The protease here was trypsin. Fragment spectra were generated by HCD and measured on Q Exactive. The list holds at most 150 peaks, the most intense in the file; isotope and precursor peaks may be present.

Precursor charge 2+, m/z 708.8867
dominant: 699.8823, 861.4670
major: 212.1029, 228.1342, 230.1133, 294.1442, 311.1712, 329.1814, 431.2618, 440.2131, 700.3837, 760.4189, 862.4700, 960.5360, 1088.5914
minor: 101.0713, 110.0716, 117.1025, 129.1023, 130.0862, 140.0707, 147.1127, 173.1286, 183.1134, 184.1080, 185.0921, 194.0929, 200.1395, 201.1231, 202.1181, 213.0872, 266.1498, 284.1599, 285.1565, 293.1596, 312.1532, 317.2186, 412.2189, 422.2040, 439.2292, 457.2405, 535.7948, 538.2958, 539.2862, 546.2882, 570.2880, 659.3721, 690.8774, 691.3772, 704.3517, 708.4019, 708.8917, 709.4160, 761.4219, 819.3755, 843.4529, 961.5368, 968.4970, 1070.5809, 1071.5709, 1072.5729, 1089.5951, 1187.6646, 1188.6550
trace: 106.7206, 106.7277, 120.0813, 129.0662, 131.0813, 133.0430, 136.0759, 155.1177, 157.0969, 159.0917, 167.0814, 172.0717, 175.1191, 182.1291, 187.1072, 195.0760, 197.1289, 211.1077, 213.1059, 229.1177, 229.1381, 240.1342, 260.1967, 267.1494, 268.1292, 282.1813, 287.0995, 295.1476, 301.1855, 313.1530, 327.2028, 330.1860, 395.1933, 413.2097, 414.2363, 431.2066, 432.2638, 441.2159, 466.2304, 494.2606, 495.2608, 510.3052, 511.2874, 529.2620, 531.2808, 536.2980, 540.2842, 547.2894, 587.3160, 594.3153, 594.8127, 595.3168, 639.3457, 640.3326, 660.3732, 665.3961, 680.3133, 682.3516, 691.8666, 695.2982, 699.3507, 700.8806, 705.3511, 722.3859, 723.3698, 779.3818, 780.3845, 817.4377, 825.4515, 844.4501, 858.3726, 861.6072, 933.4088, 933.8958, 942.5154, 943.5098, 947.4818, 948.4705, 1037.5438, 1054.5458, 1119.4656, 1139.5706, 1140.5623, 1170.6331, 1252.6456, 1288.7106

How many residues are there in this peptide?
Number of residues: 13.

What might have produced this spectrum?
QTVQVTTLDNGLK
How sure: 0.99
Runners-up: none

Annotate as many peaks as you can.
y(1) 147.1127, y(2) 260.1967, y(3) 317.2186, y(4) 431.2618, y(5) 546.2882, y(6) 659.3721, y(7) 760.4189, y(8) 861.4670, y(9) 960.5360, y(10) 1088.5914, y(11) 1187.6646, y(12) 1288.7106, b(2) 230.1133, b(3) 329.1814, b(4) 457.2405, y(1)-H2O 129.1023, y(1)-NH3 130.0862, y(4)-NH3 414.2363, y(5)-NH3 529.2620, y(8)-H2O 843.4529, y(9)-NH3 943.5098, y(10)-H2O 1070.5809, y(10)-NH3 1071.5709, y(10)-H2O++ 535.7948, y(11)-NH3 1170.6331, b(2)-H2O 212.1029, b(2)-NH3 213.0872, b(3)-H2O 311.1712, b(3)-NH3 312.1532, b(4)-H2O 439.2292, b(4)-NH3 440.2131, b(5)-H2O 538.2958, b(5)-NH3 539.2862, b(6)-H2O 639.3457, b(6)-NH3 640.3326, b(9)-H2O 968.4970, b(11)-H2O 1139.5706, b(12)-H2O 1252.6456, a(1) 101.0713, a(2) 202.1181, a(3) 301.1855, precursor-H2O++ 699.8823, precursor++ 708.8917, int(NG) 172.0717, int(TV-CO) 173.1286, int(TV-H2O) 183.1134, int(VQ-CO) 200.1395, int(TV) 201.1231, int(VQ) 228.1342, int(LD) 229.1177, int(NGL) 285.1565, int(DNG) 287.0995, int(VQV) 327.2028, b(2)-H2O 13C 213.1059, int(VQ) 13C 229.1381, b(3) 13C 330.1860, y(4) 13C 432.2638, b(4)-NH3 13C 441.2159, y(10)-H2O++ 13C 536.2980, b(5)-NH3 13C 540.2842, y(5) 13C 547.2894, y(6) 13C 660.3732, precursor-H2O++ 13C 700.3837, precursor-H2O++ 13C2 700.8806, y(7) 13C 761.4219, y(8)-H2O 13C 844.4501, y(8) 13C 862.4700, y(9) 13C 961.5368, y(10)-NH3 13C 1072.5729, y(10) 13C 1089.5951